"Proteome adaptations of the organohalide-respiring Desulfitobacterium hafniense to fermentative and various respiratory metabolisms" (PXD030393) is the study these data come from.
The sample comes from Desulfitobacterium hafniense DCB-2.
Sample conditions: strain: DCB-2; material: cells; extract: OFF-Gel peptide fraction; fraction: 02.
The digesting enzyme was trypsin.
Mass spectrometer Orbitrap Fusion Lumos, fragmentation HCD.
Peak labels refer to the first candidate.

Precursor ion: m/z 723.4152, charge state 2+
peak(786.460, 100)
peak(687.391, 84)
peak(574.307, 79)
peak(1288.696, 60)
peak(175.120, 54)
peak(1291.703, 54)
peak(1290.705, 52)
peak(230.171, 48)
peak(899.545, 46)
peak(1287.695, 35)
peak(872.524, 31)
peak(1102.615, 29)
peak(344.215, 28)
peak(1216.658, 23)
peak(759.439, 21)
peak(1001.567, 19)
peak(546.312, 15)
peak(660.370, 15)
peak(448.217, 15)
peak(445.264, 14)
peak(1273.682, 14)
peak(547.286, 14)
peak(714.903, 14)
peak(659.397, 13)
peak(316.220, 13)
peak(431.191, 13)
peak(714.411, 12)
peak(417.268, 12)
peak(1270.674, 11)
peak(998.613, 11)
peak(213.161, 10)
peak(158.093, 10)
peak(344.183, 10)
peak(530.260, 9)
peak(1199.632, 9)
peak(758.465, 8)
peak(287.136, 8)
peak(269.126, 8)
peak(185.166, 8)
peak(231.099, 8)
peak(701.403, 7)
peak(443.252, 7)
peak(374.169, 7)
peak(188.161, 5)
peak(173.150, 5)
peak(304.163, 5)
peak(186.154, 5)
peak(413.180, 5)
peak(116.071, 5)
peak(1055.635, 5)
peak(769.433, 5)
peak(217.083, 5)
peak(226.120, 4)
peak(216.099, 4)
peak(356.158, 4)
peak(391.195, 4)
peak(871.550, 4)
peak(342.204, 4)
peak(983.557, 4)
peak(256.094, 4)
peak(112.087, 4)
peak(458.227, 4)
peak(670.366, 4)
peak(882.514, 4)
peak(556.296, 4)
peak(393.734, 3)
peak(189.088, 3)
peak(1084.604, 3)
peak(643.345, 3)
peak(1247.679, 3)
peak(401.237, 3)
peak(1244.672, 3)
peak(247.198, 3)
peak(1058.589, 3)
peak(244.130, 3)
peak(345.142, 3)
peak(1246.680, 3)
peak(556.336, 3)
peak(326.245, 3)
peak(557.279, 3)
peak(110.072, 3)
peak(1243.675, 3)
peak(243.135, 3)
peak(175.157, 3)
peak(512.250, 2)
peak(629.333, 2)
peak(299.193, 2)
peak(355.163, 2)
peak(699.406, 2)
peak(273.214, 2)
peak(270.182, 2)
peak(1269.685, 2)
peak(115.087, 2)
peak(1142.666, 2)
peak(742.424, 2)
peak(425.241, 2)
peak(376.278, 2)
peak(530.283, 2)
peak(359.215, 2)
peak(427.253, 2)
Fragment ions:
786.460	b5
687.391	b4
574.307	b3
175.120	y1
230.171	whole tag
899.545	b6
872.524	y8
1102.615	y10
344.215	b1
759.439	y7
1001.567	y9
546.312	a3
660.370	y6
448.217	y4
445.264	b2
547.286	y5
714.903	parent-17^2
659.397	a4
316.220	a1
431.191	y4-17
714.411	parent-18^2
417.268	a2
998.613	b7
213.161	internal IV
158.093	y1-17
344.183	internal TEI
530.260	y5-17
758.465	a5
287.136	y2-17
185.166	internal IV-28
231.099	internal TE
443.252	internal TEIV
374.169	y3-17
304.163	y2
1055.635	b8
769.433	b5-17
217.083	internal SE
226.120	internal VGS-18
391.195	y3
871.550	a6
342.204	internal EIV
983.557	y9-18
112.087	imm R-17
670.366	b4-17
882.514	b6-17
556.296	b3-18
189.088	internal SE-28
1084.604	y10-18
643.345	y6-17
244.130	internal VGS
326.245	internal IVI
557.279	b3-17
243.135	internal EI
270.182	internal IVG
1142.666	b9
427.253	b2-18
First choice: [TMT6plex]-NTEIVIVGSER
Confidence: 99%
Modified residues: a TMT 6/10/11-plex tag on the N-terminus
Calculated monoisotopic mass: 1444.8088 Da
Precursor mass error: +4.8 ppm
Bond coverage: 10 of 10
Neutral mass: 1444.816 Da
Residues the ladder does not order: none